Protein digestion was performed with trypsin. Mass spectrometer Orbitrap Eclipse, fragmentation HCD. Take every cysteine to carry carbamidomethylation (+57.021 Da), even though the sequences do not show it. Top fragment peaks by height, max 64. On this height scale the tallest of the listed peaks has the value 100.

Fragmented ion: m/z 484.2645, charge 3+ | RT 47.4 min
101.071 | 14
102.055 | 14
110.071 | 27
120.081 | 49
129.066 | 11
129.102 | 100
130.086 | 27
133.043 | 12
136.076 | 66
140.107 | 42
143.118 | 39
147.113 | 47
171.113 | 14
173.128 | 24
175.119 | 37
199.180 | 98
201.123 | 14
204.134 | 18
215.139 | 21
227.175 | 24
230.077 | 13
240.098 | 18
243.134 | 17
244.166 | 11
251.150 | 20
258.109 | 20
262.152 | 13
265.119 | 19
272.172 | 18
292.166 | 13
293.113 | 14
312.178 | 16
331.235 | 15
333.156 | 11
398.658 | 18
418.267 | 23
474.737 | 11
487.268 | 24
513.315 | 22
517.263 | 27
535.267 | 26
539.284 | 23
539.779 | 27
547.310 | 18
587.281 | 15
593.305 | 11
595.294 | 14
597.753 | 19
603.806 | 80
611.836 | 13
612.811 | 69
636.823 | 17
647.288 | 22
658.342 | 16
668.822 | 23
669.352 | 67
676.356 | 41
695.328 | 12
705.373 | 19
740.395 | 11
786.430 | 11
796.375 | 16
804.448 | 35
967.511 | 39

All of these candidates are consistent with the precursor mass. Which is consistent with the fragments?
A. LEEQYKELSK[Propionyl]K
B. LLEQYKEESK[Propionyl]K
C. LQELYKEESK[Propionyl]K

B, LLEQYKEESK[Propionyl]K. b and y ions matched to peaks: 6 for A, 11 for B and 9 for C.

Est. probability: 90%
Peaks accounted for:
| m/z | ion |
|---|---|
| 147.113 | y1 |
| 331.235 | y2 |
| 418.267 | y3 |
| 547.310 | y4 |
| 676.356 | y5 |
| 804.448 | y6 |
| 967.511 | y7 |
| 612.811 | y9++ |
| 669.352 | y10++ |
| 227.175 | b2 |
| 517.263 | b8++ |
| 129.102 | y1-H2O |
| 130.086 | y1-NH3 |
| 201.123 | y3-NH3++ |
| 658.342 | y5-H2O |
| 786.430 | y6-H2O |
| 539.284 | y8-H2O++ |
| 539.779 | y8-NH3++ |
| 603.806 | y9-H2O++ |
| 199.180 | a2 |
| 215.139 | internal LE-CO |
| 240.098 | internal EQ-H2O |
| 243.134 | internal LE |
| 258.109 | internal EQ |
| 292.166 | internal YK |
| 101.071 | immonium Q |
| 102.055 | immonium E |
| 136.076 | immonium Y |